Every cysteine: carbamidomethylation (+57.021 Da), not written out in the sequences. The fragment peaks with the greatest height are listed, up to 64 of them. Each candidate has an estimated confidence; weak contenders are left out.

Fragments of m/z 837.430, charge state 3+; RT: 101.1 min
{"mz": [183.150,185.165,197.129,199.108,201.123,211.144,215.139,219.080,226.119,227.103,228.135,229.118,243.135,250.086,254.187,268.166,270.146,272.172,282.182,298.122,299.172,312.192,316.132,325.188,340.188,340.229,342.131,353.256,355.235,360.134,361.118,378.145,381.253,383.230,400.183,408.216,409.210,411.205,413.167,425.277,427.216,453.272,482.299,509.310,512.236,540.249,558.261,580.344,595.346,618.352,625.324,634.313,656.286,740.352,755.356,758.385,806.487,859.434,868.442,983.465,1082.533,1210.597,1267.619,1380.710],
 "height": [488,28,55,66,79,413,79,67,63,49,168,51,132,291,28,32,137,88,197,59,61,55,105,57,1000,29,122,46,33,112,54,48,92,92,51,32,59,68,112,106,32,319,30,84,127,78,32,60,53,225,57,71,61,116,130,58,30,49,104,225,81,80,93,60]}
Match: DKPEDAVLDVQGIATVTPAIVQAC
Reliability: 0.99
Molecular formula: C108H180N28O38S | Backbone bonds with an ion: 12 of 23 | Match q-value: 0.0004 | Measured neutral mass: 2509.268 Da | Termini: one end was not made by the enzyme
Fragment annotation: b2-H2O 226.119, b2-NH3 227.103, y2 250.086, internal TPA 270.146, internal PAI 282.182, internal QGI 299.172, internal PED 342.131, y3-H2O 360.134, y3-NH3 361.118, y3 378.145, internal PAIV 381.253, internal TPAI 383.230, internal DVQG 400.183, internal PEDA 413.167, internal PAIVQ 509.310, internal PEDAV 512.236, internal PAIVQA 580.344, internal PEDAVL 625.324, b12²⁺ 634.313, b6 656.286, b7 755.356, y7 758.385, y8 859.434, b8 868.442, b9 983.465, b10 1082.533, b11 1210.597, b12 1267.619, b13 1380.710

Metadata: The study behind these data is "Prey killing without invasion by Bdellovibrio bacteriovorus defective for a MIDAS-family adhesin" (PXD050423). The protein sample was treated with trypsin for digestion. Instrument: Q Exactive, HCD.